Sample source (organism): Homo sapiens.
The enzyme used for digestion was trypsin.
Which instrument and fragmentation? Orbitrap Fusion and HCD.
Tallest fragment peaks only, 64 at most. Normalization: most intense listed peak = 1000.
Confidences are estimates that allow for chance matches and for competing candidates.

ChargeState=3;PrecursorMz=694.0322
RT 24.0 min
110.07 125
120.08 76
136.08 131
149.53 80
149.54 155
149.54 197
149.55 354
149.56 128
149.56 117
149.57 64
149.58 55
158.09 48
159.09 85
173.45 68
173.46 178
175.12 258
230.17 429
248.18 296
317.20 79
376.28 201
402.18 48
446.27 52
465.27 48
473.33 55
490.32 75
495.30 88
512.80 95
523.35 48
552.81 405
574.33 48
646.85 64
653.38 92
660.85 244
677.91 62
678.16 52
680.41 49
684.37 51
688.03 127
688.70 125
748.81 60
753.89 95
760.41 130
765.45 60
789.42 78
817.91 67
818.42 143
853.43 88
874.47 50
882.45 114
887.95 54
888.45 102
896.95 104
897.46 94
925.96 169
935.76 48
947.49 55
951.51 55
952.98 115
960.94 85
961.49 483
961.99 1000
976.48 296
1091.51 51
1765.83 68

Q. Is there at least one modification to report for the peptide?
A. Modified: yes (a TMT 6/10/11-plex tag on the N-terminus and a TMT 6/10/11-plex tag on K3).

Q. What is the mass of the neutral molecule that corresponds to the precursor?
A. First m/z − 1.00728, then × 3: 2079.075 Da.

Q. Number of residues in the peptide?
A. 13 residues in total.

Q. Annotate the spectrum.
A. 175.12 = y1 +R, 446.27 = y4 +ASL, 574.33 = y5 +Q, 760.41 = y6 +W, 976.48 = y8 +SE, 1091.51 = y9 +D, 882.45 = y12++ +WK(tmt)E, 317.20 = b1 +(tmt)-S, 495.30 = b4++ +WK(tmt)E, 552.81 = b5++ +D, 660.85 = b7++ +SE, 753.89 = b8++ +W, 817.91 = b9++ +Q, 853.43 = b10++ +A, 896.95 = b11++ +S, 158.09 = y1-NH3, 887.95 = b11-H2O++, 688.03 = precursor-H2O+++, 159.09 = Imm-W, 230.17 = intact tag, 888.45 = b11-H2O++ isotope

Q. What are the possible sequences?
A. (tmt)-SWK(tmt)EDSEWQASLR
Est. probability: 0.99

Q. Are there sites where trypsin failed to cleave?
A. 1 altogether: after K3.

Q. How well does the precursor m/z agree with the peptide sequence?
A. Referenced to the computed m/z of 694.0336, the error is -2.1 ppm.

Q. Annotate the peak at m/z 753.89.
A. mz=753.89; ion=b8++; description=the first 8 residues (SWKEDSEW), charge 2+

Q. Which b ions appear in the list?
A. b1, b4, b5, b7, b8, b9, b10 and b11.